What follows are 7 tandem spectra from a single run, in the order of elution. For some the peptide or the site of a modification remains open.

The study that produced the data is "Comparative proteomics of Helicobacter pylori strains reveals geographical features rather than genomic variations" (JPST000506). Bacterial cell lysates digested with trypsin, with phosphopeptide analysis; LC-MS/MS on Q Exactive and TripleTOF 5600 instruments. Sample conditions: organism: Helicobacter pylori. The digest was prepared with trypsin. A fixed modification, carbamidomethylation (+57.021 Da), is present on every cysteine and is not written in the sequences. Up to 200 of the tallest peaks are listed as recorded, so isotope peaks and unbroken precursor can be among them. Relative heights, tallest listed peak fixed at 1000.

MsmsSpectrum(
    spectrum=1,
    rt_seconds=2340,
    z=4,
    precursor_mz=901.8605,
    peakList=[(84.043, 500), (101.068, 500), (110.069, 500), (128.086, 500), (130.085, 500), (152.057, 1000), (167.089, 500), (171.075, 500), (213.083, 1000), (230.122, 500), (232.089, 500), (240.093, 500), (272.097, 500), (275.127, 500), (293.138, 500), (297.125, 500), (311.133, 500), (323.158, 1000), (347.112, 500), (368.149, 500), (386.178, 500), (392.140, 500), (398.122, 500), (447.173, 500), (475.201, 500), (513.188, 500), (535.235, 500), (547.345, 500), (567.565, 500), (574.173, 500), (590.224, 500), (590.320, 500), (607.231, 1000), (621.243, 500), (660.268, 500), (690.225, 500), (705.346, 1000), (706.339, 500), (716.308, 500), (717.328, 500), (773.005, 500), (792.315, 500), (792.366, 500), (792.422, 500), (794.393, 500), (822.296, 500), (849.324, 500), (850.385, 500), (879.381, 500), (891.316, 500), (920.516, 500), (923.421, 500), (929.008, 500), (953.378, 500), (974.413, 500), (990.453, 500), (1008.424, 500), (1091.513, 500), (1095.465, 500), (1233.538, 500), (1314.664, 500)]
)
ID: TNFDEYESEETQTQM[Oxidation]DSGGNETSESSDGSLADK 60%; else anything else 40%
Measured neutral mass: 3603.413 Da
Marked peaks:
b5: 607.231
y7: 705.346
immonium E-H2O: 84.043
y1-NH3: 130.085
y3²⁺: 167.089
y6: 590.320
y8: 792.366
y9: 879.381
y10-H2O: 990.453
y10: 1008.424
y11: 1095.465

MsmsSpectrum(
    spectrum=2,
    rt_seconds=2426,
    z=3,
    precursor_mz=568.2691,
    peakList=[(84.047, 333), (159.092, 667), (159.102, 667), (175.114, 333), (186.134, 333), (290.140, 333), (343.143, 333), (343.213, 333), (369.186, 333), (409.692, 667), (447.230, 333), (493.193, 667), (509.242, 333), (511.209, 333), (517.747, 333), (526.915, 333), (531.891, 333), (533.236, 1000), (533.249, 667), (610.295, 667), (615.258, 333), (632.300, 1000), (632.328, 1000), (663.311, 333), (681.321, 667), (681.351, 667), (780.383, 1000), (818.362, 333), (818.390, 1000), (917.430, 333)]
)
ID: M[Oxidation]NAPDGIAVWVNEDR 90%
Formula: C72H111N21O25S | Monoisotopic mass: 1701.7781 Da | Backbone bonds with an ion: 5 of 14 | Measured neutral mass: 1701.785 Da
Marked peaks:
y4: 533.236
y5: 632.300
y6: 818.390
immonium W: 159.092
y6²⁺: 409.692
y2: 290.140
y7: 917.430

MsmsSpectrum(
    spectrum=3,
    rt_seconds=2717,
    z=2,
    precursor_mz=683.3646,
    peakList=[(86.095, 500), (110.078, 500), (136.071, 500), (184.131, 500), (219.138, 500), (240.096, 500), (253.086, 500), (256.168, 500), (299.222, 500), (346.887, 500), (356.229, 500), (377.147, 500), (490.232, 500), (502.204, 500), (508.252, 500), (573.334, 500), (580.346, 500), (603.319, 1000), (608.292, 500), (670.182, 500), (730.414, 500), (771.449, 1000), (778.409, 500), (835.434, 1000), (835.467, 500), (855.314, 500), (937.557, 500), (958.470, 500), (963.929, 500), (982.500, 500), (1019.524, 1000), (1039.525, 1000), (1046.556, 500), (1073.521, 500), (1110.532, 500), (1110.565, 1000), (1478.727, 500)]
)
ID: VGVAGFGGLGSM[Oxidation]AVK 90%
Formula: C60H100N16O18S | Monoisotopic mass: 1364.7122 Da | Backbone bonds with an ion: 5 of 14 | Measured neutral mass: 1364.715 Da
Marked peaks:
y9: 835.434
y11: 1039.525
y12: 1110.565
immonium L/I: 86.095
b3: 256.168
y8: 778.409
y10: 982.500
y12-CH4SO: 1046.556

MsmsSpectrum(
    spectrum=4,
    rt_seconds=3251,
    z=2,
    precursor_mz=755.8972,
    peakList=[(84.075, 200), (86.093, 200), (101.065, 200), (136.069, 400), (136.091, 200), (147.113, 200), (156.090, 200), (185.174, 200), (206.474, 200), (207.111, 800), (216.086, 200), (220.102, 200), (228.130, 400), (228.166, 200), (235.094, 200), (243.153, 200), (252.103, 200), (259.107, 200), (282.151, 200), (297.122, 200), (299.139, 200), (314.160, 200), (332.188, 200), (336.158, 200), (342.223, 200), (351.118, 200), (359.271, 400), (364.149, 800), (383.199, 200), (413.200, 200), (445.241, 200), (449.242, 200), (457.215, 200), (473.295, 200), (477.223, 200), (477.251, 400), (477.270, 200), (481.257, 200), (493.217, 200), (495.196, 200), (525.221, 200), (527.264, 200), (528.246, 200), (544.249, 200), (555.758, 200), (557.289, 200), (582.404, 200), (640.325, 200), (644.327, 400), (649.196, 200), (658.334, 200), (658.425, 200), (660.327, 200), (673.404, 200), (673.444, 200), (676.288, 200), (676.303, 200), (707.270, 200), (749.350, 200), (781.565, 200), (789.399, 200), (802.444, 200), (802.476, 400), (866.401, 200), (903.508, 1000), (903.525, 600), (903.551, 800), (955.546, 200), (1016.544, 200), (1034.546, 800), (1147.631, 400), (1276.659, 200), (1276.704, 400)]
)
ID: YAEIMTESLNIVK 99%
Formula: C67H111N15O22S | Monoisotopic mass: 1509.7749 Da | Backbone bonds with an ion: 7 of 12 | Measured neutral mass: 1509.780 Da
Marked peaks:
y8: 903.508
a2: 207.111
b3: 364.149
y9: 1034.546
y3: 359.271
y7: 802.476
y10: 1147.631
immonium L/I: 86.093
y1: 147.113
a3: 336.158
b4: 477.223
y9-H2O: 1016.544
y11: 1276.659

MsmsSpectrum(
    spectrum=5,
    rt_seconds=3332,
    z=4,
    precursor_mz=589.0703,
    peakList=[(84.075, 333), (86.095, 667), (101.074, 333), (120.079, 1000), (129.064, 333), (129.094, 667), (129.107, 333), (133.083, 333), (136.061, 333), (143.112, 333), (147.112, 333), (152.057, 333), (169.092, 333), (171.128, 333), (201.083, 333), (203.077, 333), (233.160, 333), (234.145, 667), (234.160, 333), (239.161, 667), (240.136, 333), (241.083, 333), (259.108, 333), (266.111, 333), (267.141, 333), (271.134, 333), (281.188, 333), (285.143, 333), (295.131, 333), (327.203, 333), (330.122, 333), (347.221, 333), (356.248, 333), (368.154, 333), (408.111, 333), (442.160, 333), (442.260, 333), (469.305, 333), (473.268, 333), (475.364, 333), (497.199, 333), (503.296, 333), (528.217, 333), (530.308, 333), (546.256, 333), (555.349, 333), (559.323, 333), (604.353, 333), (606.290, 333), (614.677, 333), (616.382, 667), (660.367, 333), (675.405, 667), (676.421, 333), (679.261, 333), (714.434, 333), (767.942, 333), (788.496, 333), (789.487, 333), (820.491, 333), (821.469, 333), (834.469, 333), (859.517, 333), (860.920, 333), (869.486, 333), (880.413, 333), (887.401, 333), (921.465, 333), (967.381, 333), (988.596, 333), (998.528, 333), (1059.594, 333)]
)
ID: GKIGIFFGTDSGNAEAIAEKISK 90%
Formula: C105H169N27O34 | Monoisotopic mass: 2352.2325 Da | Backbone bonds with an ion: 8 of 22 | Measured neutral mass: 2352.252 Da
Marked peaks:
immonium F: 120.079
immonium L/I: 86.095
y2: 234.145
b6: 616.382
y6: 675.405
y1: 147.112
b5: 469.305
y10²⁺: 530.308
y7: 788.496
y8: 859.517
y17-NH3²⁺: 860.920
y10: 1059.594

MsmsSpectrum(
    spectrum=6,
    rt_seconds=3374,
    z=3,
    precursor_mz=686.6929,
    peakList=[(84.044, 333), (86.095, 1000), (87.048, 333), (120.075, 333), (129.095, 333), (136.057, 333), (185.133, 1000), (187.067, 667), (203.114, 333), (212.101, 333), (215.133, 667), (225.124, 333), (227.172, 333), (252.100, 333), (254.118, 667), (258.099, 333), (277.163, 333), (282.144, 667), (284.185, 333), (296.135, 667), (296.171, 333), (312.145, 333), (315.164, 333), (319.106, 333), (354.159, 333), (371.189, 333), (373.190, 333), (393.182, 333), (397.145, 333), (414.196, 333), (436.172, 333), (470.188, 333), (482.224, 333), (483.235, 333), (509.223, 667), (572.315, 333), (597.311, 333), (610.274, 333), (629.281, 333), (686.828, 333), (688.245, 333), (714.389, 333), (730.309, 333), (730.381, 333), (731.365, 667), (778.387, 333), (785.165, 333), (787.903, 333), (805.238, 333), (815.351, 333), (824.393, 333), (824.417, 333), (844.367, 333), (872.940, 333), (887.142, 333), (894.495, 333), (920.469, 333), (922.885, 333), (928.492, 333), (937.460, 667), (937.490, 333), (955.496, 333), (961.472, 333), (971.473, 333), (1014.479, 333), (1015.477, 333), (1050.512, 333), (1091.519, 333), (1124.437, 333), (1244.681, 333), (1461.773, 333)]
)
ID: AIEGLLSNLDAHSAYLNEK 90%
Formula: C90H144N24O31 | Monoisotopic mass: 2057.0429 Da | Backbone bonds with an ion: 8 of 18 | Measured neutral mass: 2057.057 Da
Marked peaks:
immonium L/I: 86.095
y13²⁺: 731.365
y17²⁺: 937.460
immonium E-H2O: 84.044
b4: 371.189
b15²⁺: 778.387
y14²⁺: 787.903
y7: 824.417
y16²⁺: 872.940
b9-NH3: 894.495
y8: 961.472
y9-H2O: 1014.479
y9-NH3: 1015.477

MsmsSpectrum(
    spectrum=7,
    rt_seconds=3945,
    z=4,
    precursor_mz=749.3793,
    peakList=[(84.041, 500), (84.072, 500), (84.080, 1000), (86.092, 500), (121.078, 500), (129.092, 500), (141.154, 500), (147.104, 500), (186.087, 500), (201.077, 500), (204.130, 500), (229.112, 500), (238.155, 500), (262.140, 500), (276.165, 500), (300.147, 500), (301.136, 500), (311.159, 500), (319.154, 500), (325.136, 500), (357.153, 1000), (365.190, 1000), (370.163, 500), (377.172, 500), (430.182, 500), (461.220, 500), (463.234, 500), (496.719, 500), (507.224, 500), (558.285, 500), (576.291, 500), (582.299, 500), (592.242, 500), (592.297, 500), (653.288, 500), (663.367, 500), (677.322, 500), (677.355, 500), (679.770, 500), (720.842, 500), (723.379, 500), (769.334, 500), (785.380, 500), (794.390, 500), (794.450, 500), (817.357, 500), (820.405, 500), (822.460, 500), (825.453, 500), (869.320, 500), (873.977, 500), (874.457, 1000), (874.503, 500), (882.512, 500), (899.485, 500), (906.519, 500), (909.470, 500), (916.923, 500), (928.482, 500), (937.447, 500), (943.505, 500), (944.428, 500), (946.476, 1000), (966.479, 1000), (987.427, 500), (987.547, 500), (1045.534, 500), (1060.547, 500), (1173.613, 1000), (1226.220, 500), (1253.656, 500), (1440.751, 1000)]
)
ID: YGVSAQTIGSVVSSAFSGTSQASVFKEDGK 90%
Formula: C130H204N34O47 | Monoisotopic mass: 2993.4618 Da | Backbone bonds with an ion: 11 of 29 | Measured neutral mass: 2993.488 Da
Marked peaks:
immonium K-NH3: 84.080
b10-H2O: 946.476
y19²⁺: 966.479
y2: 204.130
y3: 319.154
y5-H2O: 558.285
y5: 576.291
y13²⁺: 677.322
y14²⁺: 720.842
y6: 723.379
y15-H2O²⁺: 785.380
y15²⁺: 794.390
b8: 820.405
y8: 909.470
y18²⁺: 916.923
b11-H2O: 1045.534